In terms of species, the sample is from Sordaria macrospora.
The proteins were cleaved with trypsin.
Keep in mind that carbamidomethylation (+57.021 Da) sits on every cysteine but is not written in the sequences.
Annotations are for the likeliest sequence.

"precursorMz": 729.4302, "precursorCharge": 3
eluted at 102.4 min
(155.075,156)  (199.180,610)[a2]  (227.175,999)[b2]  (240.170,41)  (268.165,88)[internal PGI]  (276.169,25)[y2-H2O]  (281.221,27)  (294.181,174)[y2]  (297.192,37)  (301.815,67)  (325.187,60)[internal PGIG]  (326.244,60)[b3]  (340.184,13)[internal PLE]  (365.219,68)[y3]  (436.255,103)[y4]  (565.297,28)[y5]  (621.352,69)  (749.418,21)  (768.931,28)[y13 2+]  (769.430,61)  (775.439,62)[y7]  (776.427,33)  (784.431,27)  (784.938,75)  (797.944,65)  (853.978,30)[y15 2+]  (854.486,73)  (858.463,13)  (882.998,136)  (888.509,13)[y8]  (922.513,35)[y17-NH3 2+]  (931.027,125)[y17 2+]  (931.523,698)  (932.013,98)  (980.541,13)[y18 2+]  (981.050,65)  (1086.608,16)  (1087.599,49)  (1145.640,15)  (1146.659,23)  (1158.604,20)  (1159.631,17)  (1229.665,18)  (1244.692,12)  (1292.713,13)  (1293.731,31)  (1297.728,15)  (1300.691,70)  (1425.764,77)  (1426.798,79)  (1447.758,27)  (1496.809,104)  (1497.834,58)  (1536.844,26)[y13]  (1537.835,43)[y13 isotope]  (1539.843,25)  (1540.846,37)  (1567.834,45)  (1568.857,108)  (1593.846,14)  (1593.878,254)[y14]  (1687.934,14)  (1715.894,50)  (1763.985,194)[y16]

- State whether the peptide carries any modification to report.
  Negative.

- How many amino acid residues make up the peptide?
  The peptide is 20 residues long.

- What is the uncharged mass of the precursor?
  Neutral mass = 3 × (m/z − 1.00728) = 2185.269 Da.

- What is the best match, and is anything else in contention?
  1. LLVPGIGPFFTRLPLEAAFK - very high

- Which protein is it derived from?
  IMP-specific 5'-nucleotidase 1 (SMACR_05391, A0A8S8ZNF0), residues 93 to 112.

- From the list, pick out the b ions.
  b2 and b3.

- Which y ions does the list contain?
  y2, y3, y4, y5, y7, y8, y13, y14, y15, y16, y17 and y18.

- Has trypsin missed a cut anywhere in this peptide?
  1, located after R12.